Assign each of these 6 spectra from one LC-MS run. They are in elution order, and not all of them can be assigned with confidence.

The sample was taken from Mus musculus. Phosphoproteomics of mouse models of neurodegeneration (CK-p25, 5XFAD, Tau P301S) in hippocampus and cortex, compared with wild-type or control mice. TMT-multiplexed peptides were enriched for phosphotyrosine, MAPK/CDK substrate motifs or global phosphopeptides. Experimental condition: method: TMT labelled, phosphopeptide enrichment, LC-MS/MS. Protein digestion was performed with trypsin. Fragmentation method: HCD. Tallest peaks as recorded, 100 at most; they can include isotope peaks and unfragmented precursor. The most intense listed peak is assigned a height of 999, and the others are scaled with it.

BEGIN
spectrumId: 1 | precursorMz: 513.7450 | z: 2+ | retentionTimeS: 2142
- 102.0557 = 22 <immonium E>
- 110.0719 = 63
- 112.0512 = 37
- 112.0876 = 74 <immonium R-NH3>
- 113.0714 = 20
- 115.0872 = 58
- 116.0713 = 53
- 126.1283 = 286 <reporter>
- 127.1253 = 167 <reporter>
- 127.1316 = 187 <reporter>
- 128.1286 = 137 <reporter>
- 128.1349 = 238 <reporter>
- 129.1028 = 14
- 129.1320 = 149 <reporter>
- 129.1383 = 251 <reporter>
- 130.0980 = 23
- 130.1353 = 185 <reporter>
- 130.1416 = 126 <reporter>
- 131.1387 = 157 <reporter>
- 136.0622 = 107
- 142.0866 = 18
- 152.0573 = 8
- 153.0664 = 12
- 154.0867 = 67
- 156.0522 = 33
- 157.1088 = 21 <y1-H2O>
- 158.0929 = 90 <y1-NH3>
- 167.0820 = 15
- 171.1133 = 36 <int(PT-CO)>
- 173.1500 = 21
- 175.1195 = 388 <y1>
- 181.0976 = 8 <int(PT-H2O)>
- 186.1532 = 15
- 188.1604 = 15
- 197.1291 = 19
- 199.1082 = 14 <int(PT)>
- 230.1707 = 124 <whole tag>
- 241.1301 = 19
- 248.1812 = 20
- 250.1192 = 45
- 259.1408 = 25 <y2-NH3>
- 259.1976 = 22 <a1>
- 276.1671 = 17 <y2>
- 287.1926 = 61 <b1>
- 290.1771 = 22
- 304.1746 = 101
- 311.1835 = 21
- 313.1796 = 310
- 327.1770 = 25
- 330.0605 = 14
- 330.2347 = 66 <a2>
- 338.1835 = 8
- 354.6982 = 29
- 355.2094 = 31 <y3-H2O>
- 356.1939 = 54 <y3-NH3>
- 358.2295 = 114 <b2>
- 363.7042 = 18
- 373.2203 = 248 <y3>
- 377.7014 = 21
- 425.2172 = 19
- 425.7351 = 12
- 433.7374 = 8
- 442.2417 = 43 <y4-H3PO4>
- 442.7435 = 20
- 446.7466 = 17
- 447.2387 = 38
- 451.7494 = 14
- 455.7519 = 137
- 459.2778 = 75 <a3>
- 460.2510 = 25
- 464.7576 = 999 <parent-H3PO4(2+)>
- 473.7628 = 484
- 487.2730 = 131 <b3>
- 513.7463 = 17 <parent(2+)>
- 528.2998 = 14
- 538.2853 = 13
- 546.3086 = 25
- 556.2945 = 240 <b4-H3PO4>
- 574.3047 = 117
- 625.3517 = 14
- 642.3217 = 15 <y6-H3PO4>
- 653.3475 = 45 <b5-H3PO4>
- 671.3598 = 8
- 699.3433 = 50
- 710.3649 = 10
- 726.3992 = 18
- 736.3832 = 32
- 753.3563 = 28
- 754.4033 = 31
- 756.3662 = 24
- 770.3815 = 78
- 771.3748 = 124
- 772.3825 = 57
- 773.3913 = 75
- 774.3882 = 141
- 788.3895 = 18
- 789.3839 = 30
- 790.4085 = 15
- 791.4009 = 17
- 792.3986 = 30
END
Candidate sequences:
1. [TMT6plex]-GAES[Phospho]PTR	very high

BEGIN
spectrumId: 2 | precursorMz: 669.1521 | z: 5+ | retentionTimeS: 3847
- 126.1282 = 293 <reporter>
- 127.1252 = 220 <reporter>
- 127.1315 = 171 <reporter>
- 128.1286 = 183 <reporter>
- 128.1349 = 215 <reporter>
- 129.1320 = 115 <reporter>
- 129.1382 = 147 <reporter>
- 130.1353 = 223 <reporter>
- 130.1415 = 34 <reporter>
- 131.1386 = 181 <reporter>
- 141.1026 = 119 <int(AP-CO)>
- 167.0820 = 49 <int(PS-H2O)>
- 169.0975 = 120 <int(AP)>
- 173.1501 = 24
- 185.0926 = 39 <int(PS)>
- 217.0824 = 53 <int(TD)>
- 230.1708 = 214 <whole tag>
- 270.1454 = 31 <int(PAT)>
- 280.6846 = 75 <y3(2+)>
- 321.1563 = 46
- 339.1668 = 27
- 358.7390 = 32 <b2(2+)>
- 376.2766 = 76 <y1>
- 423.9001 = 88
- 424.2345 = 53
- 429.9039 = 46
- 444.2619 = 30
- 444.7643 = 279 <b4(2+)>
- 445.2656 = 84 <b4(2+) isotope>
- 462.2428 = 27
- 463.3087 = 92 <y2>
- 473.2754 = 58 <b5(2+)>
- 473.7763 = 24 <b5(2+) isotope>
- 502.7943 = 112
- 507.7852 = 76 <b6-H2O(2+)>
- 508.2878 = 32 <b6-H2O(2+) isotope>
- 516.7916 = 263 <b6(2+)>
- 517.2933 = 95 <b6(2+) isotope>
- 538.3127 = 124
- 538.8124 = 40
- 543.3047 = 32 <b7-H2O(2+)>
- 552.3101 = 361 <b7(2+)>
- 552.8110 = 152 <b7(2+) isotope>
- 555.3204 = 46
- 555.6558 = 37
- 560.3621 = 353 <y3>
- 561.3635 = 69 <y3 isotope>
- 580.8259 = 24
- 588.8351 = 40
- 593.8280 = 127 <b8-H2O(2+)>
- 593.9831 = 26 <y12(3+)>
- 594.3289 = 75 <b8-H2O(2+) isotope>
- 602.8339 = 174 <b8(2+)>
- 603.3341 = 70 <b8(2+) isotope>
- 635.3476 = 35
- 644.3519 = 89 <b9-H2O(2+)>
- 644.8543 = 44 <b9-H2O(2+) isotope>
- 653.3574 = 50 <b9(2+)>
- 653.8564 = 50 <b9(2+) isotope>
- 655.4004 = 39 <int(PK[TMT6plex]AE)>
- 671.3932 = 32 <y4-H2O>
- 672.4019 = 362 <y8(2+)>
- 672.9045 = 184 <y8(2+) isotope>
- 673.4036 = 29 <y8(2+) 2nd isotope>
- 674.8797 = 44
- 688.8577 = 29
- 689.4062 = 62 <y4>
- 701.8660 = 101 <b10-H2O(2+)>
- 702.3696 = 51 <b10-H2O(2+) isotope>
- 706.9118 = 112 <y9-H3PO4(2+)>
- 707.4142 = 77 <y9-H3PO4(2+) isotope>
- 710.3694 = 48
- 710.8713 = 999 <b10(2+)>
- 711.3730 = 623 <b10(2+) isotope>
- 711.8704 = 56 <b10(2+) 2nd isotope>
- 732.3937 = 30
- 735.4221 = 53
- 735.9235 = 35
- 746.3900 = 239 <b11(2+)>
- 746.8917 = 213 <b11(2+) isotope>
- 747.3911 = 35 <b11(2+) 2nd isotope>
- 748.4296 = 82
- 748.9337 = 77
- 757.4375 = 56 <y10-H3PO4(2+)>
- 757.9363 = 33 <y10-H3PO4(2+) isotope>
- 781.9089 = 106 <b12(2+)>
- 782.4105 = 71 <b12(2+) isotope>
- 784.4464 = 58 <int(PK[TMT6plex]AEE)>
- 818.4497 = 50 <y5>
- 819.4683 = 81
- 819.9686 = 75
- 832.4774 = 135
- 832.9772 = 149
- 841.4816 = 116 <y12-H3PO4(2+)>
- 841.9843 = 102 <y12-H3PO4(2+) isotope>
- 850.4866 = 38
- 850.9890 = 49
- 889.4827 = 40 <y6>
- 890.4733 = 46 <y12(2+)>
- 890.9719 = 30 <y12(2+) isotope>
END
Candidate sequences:
1. [TMT6plex]-K[TMT6plex]EGDGSATTDAAPATS[Phospho]PK[TMT6plex]AEEPSK[TMT6plex]	very high

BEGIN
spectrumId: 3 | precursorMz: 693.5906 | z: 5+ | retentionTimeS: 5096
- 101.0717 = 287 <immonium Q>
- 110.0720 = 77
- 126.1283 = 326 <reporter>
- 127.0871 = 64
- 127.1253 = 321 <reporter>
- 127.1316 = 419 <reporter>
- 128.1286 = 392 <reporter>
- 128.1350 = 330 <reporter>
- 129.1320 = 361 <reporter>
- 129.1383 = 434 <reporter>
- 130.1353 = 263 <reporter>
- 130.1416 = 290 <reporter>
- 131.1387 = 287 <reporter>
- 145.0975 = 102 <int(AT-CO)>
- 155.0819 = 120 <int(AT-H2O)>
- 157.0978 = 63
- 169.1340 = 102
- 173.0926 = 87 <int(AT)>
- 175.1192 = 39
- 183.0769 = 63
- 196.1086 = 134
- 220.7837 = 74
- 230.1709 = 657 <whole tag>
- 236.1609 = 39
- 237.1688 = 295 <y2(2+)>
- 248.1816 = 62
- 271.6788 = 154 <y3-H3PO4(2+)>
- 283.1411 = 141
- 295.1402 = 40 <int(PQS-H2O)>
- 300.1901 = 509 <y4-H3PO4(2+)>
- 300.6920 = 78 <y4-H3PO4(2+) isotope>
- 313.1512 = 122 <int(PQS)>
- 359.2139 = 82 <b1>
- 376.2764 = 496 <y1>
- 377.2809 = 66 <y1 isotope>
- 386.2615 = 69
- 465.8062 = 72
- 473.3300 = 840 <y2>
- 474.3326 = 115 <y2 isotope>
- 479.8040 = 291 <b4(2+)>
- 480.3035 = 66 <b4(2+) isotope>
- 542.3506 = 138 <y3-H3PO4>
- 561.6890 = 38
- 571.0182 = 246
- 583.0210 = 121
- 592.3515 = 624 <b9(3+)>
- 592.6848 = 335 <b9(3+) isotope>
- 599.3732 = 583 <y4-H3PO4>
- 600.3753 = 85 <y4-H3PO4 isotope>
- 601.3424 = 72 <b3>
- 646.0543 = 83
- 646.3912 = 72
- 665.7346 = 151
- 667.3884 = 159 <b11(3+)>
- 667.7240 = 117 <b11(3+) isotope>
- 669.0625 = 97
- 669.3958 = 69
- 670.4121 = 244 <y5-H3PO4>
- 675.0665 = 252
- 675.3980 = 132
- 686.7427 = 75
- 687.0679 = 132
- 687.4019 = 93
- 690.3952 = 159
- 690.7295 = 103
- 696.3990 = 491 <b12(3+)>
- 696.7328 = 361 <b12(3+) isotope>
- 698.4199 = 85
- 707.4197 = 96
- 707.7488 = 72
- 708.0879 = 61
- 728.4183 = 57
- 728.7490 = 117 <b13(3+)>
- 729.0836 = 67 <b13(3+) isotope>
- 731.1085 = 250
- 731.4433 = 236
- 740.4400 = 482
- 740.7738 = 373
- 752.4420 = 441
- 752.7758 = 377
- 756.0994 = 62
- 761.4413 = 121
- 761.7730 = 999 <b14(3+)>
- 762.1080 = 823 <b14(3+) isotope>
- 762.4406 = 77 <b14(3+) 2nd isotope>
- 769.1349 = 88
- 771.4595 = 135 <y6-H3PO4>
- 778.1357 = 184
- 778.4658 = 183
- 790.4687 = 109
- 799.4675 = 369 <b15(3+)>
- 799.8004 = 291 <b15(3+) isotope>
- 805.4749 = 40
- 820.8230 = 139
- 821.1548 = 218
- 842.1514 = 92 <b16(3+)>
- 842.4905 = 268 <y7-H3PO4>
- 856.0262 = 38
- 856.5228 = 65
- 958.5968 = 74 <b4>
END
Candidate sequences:
1. [TMT6plex]-ELEK[TMT6plex]PM[Oxidation]QSK[TMT6plex]PQSPVIQATAGS[Phospho]PK[TMT6plex]	very high

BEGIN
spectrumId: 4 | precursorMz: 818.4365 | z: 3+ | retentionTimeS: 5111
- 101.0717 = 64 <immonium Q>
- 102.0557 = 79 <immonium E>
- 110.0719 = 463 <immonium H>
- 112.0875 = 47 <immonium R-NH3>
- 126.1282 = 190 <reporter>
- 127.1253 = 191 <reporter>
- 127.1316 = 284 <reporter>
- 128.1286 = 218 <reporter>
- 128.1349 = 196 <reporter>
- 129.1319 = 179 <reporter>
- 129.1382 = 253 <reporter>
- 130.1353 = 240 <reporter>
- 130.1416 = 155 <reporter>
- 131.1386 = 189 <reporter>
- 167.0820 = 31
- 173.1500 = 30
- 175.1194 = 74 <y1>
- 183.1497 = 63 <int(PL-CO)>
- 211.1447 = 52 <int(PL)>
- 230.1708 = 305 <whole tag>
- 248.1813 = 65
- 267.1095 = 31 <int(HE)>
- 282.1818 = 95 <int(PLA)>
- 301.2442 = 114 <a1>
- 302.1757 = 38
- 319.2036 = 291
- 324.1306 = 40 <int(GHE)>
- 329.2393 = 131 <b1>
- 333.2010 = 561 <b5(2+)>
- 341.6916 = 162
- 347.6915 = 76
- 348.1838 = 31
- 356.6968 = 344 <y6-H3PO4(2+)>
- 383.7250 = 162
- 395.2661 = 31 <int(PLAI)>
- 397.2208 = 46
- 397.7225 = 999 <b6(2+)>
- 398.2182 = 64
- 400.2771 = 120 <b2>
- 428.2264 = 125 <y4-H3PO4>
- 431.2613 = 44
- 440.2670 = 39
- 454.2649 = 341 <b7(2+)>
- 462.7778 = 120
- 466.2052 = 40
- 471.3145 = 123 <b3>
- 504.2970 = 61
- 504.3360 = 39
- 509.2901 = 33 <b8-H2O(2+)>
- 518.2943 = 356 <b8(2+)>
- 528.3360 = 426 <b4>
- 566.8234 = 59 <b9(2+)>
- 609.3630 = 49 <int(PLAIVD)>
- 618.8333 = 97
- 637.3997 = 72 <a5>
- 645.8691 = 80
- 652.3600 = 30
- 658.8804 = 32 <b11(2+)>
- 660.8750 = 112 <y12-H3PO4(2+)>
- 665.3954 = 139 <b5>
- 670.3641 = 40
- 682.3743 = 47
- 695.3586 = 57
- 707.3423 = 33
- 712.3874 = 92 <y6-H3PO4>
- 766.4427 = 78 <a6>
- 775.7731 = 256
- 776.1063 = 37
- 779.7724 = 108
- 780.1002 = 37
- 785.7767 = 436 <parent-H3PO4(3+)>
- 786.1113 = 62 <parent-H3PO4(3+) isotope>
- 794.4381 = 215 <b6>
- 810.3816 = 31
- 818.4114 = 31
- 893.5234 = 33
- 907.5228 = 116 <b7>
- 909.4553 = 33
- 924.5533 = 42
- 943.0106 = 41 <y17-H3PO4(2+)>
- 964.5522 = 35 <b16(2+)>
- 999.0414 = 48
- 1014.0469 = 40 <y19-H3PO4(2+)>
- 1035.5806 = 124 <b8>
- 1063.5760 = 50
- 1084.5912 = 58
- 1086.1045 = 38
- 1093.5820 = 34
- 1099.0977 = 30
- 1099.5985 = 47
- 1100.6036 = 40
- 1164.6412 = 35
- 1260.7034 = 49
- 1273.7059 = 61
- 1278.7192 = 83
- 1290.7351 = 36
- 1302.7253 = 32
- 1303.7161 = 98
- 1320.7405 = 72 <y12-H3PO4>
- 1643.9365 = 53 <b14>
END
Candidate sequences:
1. [TMT6plex]-VAAGHELQPLAIVDQRPSS[Phospho]R	moderate
2. [TMT6plex]-VAAGHELQPLAIVDQRPS[Phospho]SR	very low
Localization is not certain.

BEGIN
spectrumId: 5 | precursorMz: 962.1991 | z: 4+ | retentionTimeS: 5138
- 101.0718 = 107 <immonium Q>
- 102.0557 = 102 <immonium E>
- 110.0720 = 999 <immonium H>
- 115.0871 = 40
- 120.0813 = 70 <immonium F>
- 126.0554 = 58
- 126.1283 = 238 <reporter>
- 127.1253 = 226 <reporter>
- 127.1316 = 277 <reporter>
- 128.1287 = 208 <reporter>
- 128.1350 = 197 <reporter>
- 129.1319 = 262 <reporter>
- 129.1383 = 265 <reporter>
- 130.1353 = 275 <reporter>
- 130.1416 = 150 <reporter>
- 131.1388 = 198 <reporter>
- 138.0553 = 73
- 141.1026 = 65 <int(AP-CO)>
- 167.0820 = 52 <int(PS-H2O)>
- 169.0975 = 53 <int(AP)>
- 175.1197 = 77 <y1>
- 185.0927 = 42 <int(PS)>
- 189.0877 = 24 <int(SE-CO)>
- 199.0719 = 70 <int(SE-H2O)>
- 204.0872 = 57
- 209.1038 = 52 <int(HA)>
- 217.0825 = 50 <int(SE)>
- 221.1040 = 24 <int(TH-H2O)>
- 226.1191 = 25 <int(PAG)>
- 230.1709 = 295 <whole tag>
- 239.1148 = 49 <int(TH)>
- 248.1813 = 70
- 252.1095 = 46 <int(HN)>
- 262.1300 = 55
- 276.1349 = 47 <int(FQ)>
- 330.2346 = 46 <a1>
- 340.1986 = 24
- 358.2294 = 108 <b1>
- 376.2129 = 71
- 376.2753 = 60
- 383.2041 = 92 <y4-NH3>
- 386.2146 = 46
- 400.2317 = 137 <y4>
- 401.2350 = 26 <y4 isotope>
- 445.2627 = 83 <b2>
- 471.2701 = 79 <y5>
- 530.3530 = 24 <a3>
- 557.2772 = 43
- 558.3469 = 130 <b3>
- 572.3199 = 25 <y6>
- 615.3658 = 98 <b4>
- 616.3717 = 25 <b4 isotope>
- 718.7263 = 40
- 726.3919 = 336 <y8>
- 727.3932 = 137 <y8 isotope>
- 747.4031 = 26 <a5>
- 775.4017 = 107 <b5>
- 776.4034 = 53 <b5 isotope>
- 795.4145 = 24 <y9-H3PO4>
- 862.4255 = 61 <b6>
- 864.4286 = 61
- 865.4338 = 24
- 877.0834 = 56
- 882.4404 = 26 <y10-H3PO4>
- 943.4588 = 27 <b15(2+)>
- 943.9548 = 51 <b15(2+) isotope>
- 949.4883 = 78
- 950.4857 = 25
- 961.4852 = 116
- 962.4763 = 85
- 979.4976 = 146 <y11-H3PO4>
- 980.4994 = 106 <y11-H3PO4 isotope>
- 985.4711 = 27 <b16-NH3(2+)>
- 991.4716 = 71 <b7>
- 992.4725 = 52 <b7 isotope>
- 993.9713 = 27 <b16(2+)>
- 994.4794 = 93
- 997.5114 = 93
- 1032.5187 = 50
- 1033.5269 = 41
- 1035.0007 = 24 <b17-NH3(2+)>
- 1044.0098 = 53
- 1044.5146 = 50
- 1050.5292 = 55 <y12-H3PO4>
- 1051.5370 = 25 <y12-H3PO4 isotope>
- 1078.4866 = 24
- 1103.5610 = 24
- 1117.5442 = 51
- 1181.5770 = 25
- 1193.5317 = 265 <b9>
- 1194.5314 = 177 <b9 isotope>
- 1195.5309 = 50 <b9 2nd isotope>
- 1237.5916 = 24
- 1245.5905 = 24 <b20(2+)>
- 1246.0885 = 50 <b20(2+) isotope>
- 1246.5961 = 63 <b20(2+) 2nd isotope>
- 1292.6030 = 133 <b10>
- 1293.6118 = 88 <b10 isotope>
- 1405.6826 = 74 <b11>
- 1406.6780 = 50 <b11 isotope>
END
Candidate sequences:
1. [TMT6plex]-QSLGC[Carbamidomethyl]SESDVLQTHNTVFQEHAAPSS[Phospho]PGTAPAGR	high
2. [TMT6plex]-QSLGC[Carbamidomethyl]SESDVLQTHNTVFQEHAAPS[Phospho]SPGTAPAGR	very low
Localization is not certain.

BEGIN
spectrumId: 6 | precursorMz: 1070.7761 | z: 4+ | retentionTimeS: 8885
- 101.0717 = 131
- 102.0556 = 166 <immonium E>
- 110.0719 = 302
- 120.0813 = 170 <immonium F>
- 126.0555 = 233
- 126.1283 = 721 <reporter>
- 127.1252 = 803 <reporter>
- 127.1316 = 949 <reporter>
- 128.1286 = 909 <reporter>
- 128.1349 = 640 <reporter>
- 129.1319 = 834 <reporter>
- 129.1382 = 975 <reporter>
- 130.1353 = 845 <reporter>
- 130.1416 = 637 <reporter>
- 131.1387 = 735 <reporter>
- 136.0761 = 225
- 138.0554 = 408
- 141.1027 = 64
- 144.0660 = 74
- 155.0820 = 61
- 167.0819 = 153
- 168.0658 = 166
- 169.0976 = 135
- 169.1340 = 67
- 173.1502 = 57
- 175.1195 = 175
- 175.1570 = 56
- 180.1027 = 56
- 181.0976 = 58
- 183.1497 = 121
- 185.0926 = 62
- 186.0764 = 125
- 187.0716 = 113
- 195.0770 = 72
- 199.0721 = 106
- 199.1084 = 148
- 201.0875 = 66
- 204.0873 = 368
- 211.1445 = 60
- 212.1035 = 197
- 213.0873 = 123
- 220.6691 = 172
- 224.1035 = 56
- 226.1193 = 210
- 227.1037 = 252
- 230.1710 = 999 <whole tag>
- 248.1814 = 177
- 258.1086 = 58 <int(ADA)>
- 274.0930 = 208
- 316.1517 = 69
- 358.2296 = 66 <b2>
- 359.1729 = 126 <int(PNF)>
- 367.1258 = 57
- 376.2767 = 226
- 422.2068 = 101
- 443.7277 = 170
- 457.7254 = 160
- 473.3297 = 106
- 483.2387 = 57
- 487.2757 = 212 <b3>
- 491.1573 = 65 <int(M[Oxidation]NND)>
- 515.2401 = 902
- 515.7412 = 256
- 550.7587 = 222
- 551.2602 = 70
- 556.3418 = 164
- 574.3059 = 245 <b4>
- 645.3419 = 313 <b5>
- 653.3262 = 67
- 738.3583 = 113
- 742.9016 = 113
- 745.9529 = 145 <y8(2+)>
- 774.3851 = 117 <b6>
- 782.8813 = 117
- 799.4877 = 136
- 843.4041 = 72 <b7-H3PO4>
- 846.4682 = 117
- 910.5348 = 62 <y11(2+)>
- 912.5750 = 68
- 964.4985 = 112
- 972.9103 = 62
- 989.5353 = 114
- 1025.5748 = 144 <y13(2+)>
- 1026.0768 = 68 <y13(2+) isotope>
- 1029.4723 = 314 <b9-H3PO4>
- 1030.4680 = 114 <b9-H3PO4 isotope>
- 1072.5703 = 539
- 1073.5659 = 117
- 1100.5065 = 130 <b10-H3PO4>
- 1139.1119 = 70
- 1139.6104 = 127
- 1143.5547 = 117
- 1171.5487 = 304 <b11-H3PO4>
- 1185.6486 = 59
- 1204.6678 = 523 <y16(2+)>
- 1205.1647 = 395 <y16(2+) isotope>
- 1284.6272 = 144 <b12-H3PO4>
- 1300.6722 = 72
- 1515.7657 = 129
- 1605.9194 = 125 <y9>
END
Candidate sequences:
1. [TMT6plex]-GAESAES[Phospho]ADAAIM[Oxidation]NNDPNFTETIDESK[TMT6plex]K[TMT6plex]EWLI	high